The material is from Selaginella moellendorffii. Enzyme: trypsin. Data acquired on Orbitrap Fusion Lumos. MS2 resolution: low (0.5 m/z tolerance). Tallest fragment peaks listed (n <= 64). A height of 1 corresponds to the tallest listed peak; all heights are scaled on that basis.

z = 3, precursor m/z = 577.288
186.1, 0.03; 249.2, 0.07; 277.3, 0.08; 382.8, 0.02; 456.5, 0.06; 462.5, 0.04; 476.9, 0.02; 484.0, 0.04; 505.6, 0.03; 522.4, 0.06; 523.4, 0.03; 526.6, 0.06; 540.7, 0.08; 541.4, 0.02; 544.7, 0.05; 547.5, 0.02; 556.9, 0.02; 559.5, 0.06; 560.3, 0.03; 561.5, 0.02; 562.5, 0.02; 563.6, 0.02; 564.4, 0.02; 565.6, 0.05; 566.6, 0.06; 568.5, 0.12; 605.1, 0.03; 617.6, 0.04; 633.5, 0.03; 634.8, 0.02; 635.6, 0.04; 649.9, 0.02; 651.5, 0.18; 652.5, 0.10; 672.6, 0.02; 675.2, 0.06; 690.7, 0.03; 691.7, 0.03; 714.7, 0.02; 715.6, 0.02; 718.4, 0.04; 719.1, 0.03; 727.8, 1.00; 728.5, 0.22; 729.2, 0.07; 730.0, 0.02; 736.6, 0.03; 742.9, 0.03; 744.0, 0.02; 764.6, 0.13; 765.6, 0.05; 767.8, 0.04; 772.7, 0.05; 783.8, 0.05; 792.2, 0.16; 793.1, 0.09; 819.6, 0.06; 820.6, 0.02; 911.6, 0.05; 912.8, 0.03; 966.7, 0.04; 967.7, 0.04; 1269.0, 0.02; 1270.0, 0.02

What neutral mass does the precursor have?
1728.842 Da, which is the difference m/z − 1.00728 multiplied by 3.

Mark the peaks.
727.8 y12++ | 651.5 y5 | 792.2 y13++ | 764.6 y6 | 652.5 y5 iso1 | 277.3 b2 | 559.5 b5 | 456.5 y7++ | 522.4 y4 | 819.6 b7 | 911.6 y7 | 765.6 y6 iso1 | 484.0 b8++ | 966.7 b8 | 462.5 b4 | 605.1 b10++ | 633.5 y5-H2O | 523.4 y4 iso1 | 912.8 y7 iso1 | 541.4 b5-H2O | 820.6 b7 iso1

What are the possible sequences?
FEGKPMEFLEFLDK [almost certain, 99%]

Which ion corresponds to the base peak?
m/z 727.8 is identified as y12++, representing the last 12 residues (GKPMEFLEFLDK), charge 2+.